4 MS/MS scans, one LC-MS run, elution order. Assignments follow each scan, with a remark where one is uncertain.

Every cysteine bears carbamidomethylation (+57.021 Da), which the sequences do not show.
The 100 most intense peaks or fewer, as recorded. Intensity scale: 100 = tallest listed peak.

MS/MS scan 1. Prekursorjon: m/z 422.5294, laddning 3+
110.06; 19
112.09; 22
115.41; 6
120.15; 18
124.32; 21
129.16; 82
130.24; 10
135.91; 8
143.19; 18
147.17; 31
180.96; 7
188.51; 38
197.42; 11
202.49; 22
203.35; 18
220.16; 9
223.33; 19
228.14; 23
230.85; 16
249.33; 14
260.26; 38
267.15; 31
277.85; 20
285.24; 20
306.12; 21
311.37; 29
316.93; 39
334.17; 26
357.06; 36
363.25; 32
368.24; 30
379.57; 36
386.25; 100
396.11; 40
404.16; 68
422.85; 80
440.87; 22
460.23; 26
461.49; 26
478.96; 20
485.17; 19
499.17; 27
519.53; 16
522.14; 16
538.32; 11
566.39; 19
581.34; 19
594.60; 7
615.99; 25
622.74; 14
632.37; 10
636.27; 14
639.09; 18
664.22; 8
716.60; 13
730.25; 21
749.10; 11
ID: unassigned

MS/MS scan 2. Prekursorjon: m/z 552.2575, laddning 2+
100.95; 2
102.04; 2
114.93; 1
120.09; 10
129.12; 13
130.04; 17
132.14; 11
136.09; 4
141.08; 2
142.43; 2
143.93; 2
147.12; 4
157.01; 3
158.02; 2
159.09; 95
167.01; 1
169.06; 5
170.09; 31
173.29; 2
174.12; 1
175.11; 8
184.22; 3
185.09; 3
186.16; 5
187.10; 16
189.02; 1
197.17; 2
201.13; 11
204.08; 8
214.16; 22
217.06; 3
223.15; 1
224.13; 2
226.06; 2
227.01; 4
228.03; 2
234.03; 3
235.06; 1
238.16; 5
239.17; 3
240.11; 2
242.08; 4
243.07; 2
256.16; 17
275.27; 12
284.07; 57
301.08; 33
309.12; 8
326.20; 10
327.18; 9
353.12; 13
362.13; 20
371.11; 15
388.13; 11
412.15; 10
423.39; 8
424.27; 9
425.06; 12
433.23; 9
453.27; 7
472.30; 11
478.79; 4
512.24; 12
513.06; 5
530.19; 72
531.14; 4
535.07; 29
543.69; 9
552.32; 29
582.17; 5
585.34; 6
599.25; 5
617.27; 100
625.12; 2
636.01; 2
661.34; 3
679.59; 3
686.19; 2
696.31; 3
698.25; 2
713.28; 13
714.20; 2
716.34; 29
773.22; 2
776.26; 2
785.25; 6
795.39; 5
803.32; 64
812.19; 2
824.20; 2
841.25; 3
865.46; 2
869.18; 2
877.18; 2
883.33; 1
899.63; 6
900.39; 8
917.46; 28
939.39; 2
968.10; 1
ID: EGNSGKDPGSR
Confidence: toss-up, 60%
Fragment annotation: y1-H2O at 157.01, a2 at 159.09, b2-H2O at 169.06, y1 at 175.11, b2 at 187.10, b3-NH3 at 284.07, b3 at 301.08, b4-NH3 at 371.11, b4 at 388.13, y7-H2O at 698.25, y7 at 716.34, b8 at 785.25, y8 at 803.32, y9-NH3 at 900.39, y9 at 917.46

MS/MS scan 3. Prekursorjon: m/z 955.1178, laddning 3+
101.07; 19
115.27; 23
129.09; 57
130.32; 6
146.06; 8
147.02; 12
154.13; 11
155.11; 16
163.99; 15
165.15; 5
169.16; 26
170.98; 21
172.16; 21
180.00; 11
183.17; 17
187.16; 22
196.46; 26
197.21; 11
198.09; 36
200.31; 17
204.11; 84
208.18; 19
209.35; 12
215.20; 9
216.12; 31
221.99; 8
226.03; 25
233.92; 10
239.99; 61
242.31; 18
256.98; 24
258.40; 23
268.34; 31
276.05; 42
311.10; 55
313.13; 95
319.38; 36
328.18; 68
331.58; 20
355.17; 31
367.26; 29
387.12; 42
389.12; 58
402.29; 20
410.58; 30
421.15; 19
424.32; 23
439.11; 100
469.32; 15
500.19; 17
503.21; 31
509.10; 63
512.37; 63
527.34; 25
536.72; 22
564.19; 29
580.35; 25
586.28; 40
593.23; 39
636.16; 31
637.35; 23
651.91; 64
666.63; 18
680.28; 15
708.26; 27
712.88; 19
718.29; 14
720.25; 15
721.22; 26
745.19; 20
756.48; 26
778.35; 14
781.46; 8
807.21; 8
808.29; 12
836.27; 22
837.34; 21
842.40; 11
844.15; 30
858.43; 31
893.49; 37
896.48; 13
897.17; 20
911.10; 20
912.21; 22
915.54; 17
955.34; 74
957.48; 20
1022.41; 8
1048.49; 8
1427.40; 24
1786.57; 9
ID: no confident match

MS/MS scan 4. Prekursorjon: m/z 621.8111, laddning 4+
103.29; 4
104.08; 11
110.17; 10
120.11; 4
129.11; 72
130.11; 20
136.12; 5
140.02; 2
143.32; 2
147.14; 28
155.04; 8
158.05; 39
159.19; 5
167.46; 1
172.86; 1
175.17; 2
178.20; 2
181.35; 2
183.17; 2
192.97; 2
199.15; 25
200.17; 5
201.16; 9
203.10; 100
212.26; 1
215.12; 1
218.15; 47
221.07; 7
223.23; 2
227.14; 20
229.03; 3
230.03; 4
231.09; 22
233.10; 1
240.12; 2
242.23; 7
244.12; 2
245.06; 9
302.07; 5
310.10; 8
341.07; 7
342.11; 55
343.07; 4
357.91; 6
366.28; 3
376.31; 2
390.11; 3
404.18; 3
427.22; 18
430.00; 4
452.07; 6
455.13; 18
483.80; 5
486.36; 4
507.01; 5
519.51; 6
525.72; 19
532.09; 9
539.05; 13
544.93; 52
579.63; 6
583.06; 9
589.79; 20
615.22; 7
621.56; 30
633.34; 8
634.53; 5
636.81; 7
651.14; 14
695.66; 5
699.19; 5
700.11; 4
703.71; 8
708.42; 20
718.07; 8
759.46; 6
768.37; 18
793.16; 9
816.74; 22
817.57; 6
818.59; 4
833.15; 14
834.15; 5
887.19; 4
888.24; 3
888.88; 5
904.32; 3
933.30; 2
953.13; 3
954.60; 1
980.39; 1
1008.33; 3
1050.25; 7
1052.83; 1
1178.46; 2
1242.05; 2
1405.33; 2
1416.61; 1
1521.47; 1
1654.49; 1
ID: unidentified

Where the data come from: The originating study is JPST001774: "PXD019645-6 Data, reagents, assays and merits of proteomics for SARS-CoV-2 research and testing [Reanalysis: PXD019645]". Cell line lysates digested to peptides, analysed on an Orbitrap Fusion Lumos; includes stable isotope labelled and PRM assays; these runs are reprocessed search results. Proteins were proteolysed with trypsin. Note that the instrument was Orbitrap Fusion Lumos. MS2 resolution: low (0.5 m/z tolerance).